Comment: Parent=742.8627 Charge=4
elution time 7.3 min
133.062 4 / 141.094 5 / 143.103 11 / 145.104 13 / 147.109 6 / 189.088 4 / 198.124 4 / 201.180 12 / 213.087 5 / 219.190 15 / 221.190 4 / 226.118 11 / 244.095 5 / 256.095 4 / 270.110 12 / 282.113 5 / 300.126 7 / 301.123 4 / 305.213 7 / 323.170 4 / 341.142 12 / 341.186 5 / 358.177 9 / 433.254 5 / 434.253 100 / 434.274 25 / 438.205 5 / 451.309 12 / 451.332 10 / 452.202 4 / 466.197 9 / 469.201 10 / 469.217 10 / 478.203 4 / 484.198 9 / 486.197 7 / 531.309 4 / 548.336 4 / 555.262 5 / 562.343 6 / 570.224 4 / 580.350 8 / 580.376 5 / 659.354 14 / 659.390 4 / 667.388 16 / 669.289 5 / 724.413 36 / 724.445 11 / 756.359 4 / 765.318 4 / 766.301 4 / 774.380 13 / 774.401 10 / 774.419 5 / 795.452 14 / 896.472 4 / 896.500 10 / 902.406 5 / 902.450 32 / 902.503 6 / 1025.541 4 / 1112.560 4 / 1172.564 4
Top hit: [iTRAQ8plex]-EPQDQPDGVDANNATSETAGSEK[iTRAQ8plex]
Posterior probability: 99%
Modifications: an iTRAQ 8-plex tag on the N-terminus and an iTRAQ 8-plex tag on K23
Monoisotopic mass: 2967.4155 Da
Error: +2.1 ppm
Intensity explained: 53%
Cleavages seen: 12 of 22
Measured neutral mass: 2967.422 Da
Stretches of unproven order: P6-T15, E22-K23
Peak assignments: 434.253 b1, 724.413 y4, 902.450 b5, 667.388 y3, 659.354 b3, 795.452 y5, 270.110 internal-PDG, 341.142 internal-PQD, 226.118 internal-PQ, 469.201 internal-PQDQ, 774.401 b4, 896.500 y6, 580.350 y2, 305.213 intact tag, 562.343 y2-H2O, 213.087 internal-PD, 244.095 internal-QD, 1112.560 y8, 1025.541 y7, 189.088 internal-TS, 198.124 internal-PQ-CO, 531.309 b2

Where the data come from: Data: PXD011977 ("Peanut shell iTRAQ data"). Source organism: Arachis hypogaea. Recorded for this sample: run type: fraction series; material: shell; extract: high-pH reversed-phase peptide fraction; itraq channels: mixed treatment conditions. Digestion of the proteins employed trypsin. Spectra were acquired on TripleTOF 5600.